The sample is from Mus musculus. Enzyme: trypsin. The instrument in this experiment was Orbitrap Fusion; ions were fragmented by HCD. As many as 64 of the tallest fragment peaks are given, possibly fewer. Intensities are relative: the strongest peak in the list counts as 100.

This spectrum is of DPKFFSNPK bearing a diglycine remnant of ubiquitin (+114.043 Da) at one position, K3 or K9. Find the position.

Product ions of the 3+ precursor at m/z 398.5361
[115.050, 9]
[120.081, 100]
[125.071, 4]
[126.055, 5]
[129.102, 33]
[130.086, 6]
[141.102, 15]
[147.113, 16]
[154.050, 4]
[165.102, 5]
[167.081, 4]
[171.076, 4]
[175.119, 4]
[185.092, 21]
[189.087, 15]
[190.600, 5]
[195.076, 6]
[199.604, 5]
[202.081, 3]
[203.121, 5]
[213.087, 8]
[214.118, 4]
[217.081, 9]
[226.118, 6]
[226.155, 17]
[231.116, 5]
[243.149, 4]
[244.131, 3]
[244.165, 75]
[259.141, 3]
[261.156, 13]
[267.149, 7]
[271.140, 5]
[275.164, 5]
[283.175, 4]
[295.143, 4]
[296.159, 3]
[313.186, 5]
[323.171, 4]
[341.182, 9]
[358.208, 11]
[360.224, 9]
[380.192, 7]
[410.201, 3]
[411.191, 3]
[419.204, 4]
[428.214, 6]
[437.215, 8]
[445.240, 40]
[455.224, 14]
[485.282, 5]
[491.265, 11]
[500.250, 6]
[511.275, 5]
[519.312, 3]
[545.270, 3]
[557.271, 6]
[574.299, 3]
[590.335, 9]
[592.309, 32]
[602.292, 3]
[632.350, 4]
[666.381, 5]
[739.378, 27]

K3 bears the modification, and the peptide is DPK(gg)FFSNPK. On the basis of y2 at 244.165, y4 at 445.240 and y5 at 592.309, the site that fits is K3, not K9.

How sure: 0.99
Identified fragments:
mz,ion
147.11,y1
244.17,y2
358.21,y3
445.24,y4
592.31,y5
739.38,y6
491.27,y7++
213.09,b2
455.22,b3
602.29,b4
129.10,y1-H2O
130.09,y1-NH3
226.16,y2-H2O
341.18,y3-NH3
428.21,y4-NH3
214.12,y4-H2O++
574.30,y5-H2O
195.08,b2-H2O
437.22,b3-H2O
185.09,a2
202.08,int(SN)
267.15,int(FF-CO)
295.14,int(FF)
120.08,F immonium